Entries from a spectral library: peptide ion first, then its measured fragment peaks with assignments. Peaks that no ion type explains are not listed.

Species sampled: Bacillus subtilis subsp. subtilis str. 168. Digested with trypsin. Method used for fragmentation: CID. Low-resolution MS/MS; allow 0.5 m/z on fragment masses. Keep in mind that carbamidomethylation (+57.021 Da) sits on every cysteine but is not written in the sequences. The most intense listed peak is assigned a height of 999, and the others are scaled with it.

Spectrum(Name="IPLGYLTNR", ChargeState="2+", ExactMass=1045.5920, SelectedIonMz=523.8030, peaks={
    183.16: (48, "a2"),
    211.07: (64, "b2"),
    324.33: (34, "b3"),
    390.25: (68, "y3"),
    418.95: (54, "y7++"),
    467.30: (999, "y8++"),
    503.23: (137, "y4"),
    544.31: (51, "b5"),
    666.42: (99, "y5"),
    723.41: (327, "y6"),
    836.55: (242, "y7"),
    933.61: (97, "y8")
})
Conf.: 99%